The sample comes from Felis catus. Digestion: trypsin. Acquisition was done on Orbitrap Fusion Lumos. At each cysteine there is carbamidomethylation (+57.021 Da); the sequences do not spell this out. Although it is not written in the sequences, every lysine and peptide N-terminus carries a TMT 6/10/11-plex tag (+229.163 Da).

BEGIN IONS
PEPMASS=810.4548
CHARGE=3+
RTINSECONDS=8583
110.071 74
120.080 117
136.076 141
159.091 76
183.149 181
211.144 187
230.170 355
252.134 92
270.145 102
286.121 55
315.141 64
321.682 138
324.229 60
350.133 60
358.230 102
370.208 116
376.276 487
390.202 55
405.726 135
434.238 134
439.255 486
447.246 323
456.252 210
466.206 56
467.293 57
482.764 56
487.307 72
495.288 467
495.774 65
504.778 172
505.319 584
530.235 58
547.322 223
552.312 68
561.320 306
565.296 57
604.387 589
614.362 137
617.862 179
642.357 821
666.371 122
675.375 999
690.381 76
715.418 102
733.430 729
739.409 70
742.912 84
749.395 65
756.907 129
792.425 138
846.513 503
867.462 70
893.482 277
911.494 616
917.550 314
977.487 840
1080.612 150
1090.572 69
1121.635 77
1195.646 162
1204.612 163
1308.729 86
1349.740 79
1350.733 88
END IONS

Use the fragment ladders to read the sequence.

Precursor record: m/z 810.4548 | charge 3+ | neutral mass 2428.343 Da.

y ladder, read from the C-terminal end, beginning with water plus a proton (19.018):
y1 376.276: +357.258 = K(+229.16)
y2 505.319: +129.043 = E
y3 604.387: +99.068 = V
y4 733.430: +129.043 = E
y5 846.513: +113.083 = L/I
y6 917.550: +71.037 = A
y7 1080.612: +163.062 = Y
y8 1195.646: +115.034 = D
y9 1308.729: +113.083 = L/I
From the final y ion to the full peptide (MH+): 1120.62 = a gap, left open

Reading from the N-terminal end, the b series starts at a proton (1.007):
b1 358.230: +357.223 = Q with the terminal +229.16
b2 495.288: +137.058 = H
b3 642.357: +147.069 = F
b4 739.409: +97.052 = P
b6 911.494: +172.085 = a gap, perhaps A + T
b8 1121.635: +210.141 = a gap, perhaps L/I + P
b10 1349.740: +228.105 = a gap, perhaps D + L/I, or E + V, or M + P, or N + N

Reading, N- to C-terminus: QHFP[gap 172.085][gap 210.141]LDYALEVEK (unresolved stretches are given as masses). Leu and Ile weigh the same, so both are written L.

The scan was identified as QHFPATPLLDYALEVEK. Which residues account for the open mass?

- AT: calculated 172.085, observed 172.085
- PL: calculated 210.137, observed 210.141
The peptide's calculated mass is 2428.341 Da.

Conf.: 99%
Explained peaks:
110.071  immonium H
120.080  immonium F
136.076  immonium Y
183.149  internal PL-CO
211.144  internal PL
230.170  tag ion
252.134  internal PAT-H2O
270.145  internal PAT
321.682  b3++
324.229  internal PLL
350.133  internal DYA
358.230  b1+
370.208  b4++
376.276  y1+
405.726  b5++
439.255  internal PLLD
447.246  b6-H2O++
456.252  b6++
467.293  a2+
487.307  y2-H2O+
495.288  b2+
495.774  b7-H2O++
504.778  b7++
505.319  y2+
552.312  b8-H2O++
561.320  b8++
604.387  y3+
614.362  a3+
617.862  b9++
642.357  b3+
666.371  b10-H2O++
675.375  b10++
715.418  y4-H2O+
733.430  y4+
739.409  b4+
756.907  b11++
792.425  b12++
846.513  y5+
893.482  b6-H2O+
911.494  b6+
917.550  y6+
1080.612  y7+
1121.635  b8+
1195.646  y8+
1308.729  y9+
1349.740  b10+
1350.733  b10+ 13C